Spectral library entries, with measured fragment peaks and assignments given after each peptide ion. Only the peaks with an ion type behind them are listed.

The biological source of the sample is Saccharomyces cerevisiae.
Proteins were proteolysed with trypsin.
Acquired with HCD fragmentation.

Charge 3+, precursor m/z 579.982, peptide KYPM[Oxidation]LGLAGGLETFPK
101.108 175 a1
120.081 479 imm F
129.103 999 y1-H2O
130.087 262 y1-NH3
136.077 443 imm Y
147.114 410 y1
228.136 163 internal GGL
242.153 182 internal GLA
244.167 508 y2
353.686 147 b6++
358.181 123 internal PM[Oxidation]L
391.237 161 y3
415.207 123 internal PM[Oxidation]LG
492.282 138 y4
536.258 163 b4
621.328 166 y5
706.365 308 b6
819.443 140 b7
848.458 390 y8
919.494 193 y9
Chance of being right: 99%

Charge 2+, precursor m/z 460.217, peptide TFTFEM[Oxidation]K
102.055 42 imm E
120.081 346 imm F
129.103 220 y1-H2O
130.087 91 y1-NH3
147.114 166 y1
221.130 999 a2
249.123 158 b2
294.151 118 y2
359.193 33 y3-CH4SO
360.153 23 internal TFE-H2O
378.166 54 internal TFE
401.186 31 y6-NH3++
405.180 84 y3-H2O
423.186 50 y3
506.260 70 y4-CH4SO
525.205 27 internal TFEM[Oxidation]
570.256 66 y4
607.311 316 y5-CH4SO
653.297 22 y5-H2O
671.309 213 y5
Chance of being right: 99%

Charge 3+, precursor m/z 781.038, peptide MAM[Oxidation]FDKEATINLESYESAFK
102.055 255 imm E
104.054 363 imm M
120.082 648 imm F
129.103 496 y1-H2O
130.087 183 y1-NH3
136.076 744 imm Y
147.113 337 y1
175.091 287 a2
203.085 327 b2
294.183 355 y2
350.126 238 b3
452.252 412 y4
512.225 290 b9-H2O++
581.300 324 y5
744.361 207 y6
831.395 999 y7
940.397 205 b8
942.419 182 y8-H2O
960.435 913 y8
1023.444 333 b9-H2O
1024.425 137 b9-NH3
1041.445 486 b9
1073.521 477 y9
1154.528 175 b10
1187.559 532 y10
Chance of being right: 90%

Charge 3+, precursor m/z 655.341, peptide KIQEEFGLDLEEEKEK
101.072 62 imm Q
101.108 49 a1
102.056 285 imm E
120.081 615 imm F
129.103 999 y1-H2O
130.087 84 y1-NH3
147.113 251 y1
258.147 145 y2-H2O
276.157 66 y2
286.142 135 internal GLD
370.248 51 b3
387.195 58 y6-H2O++
404.252 186 y3
452.738 99 y7++
453.241 110 y7++ isotope
499.291 60 b4
533.295 137 y4
611.309 69 b5-NH3
628.337 214 b5
644.328 109 y5-H2O
662.337 337 y5
758.369 70 b6-NH3
773.375 122 y6-H2O
775.399 121 b6
791.379 427 y6
832.421 366 b7
853.391 75 y14-NH3++
904.471 212 y7
1019.495 334 y8
1020.492 339 y8 isotope
1060.530 246 b9
1189.603 54 y10
Chance of being right: 90%